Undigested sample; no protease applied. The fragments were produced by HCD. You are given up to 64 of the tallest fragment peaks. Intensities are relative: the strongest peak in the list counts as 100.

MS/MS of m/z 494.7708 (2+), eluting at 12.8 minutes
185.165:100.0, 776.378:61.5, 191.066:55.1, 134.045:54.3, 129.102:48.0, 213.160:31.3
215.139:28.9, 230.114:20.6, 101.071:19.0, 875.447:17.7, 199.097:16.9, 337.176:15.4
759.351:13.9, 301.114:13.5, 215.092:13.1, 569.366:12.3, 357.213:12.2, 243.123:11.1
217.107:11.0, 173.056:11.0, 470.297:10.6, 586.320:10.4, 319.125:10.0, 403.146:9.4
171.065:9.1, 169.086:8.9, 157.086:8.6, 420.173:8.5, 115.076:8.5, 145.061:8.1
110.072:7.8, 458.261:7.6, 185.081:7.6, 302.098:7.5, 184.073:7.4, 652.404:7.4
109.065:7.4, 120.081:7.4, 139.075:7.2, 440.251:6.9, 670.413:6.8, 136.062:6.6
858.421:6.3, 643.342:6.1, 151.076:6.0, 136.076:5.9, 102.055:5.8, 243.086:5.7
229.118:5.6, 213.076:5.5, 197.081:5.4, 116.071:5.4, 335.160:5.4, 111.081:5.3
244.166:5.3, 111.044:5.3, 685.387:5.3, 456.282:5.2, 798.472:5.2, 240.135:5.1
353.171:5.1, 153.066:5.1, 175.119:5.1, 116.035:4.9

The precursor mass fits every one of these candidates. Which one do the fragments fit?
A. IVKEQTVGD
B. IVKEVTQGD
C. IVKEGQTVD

B, peptide IVKEVTQGD. How many b and y ions does each candidate match? 7 for A, 11 for B and 5 for C.

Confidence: 0.99
Marked peaks: 101.071 [imm Q]; 102.055 [imm E]; 116.035 [y_1-H2O]; 134.045 [y_1]; 173.056 [y_2-H2O]; 185.165 [a_2]; 191.066 [y_2]; 213.160 [b_2]; 229.118 [internal EV]; 230.114 [internal TQ]; 301.114 [y_3-H2O]; 302.098 [y_3-NH3]; 319.125 [y_3]; 357.213 [internal VKE]; 403.146 [y_4-NH3]; 420.173 [y_4]; 456.282 [internal VKEV]; 458.261 [internal KEVT]; 470.297 [b_4]; 569.366 [b_5]; 652.404 [b_6-H2O]; 670.413 [b_6]; 759.351 [y_7-NH3]; 776.378 [y_7]; 798.472 [b_7]; 858.421 [y_8-NH3]; 875.447 [y_8]